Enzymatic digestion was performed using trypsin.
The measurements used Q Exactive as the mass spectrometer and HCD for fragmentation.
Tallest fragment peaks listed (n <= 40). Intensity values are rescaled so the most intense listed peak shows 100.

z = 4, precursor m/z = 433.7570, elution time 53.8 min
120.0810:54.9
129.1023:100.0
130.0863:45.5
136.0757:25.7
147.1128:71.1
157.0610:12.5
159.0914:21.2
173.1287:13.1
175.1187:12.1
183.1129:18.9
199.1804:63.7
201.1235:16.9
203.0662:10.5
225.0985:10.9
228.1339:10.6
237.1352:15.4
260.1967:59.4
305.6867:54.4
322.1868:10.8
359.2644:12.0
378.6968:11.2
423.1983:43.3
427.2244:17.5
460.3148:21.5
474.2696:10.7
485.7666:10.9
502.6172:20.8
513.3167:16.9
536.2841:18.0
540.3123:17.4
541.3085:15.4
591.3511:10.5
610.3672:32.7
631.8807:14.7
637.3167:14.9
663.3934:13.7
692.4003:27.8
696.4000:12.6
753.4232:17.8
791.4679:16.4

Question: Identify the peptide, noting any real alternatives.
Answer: {"LINEKNTKVTMTVLK": "99%"}

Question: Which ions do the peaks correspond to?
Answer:
| m/z | ion |
|---|---|
| 147.1128 | y1+ |
| 260.1967 | y2+ |
| 359.2644 | y3+ |
| 460.3148 | y4+ |
| 591.3511 | y5+ |
| 692.4003 | y6+ |
| 791.4679 | y7+ |
| 631.8807 | y11++ |
| 696.4000 | y12++ |
| 753.4232 | y13++ |
| 502.6172 | y13+++ |
| 540.3123 | y14+++ |
| 129.1023 | y1-H2O+ |
| 130.0863 | y1-NH3+ |
| 199.1804 | a2+ |
| 173.1287 | int(VT-CO) |
| 183.1129 | int(VT-H2O) |
| 201.1235 | int(VT) |
| 228.1339 | int(IN) |

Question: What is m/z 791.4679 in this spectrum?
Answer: m/z 791.4679 is y7+: the last 7 residues (VTMTVLK), charge 1+.

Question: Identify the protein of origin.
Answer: Vitellogenin (NEMVEDRAFT_v1g205229, A7S177), residues 605 to 619.

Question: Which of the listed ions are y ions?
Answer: y1, y2, y3, y4, y5, y6, y7, y11, y12, y13 and y14.

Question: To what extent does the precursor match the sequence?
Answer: The computed m/z is 433.7564; the error is therefore +1.4 ppm.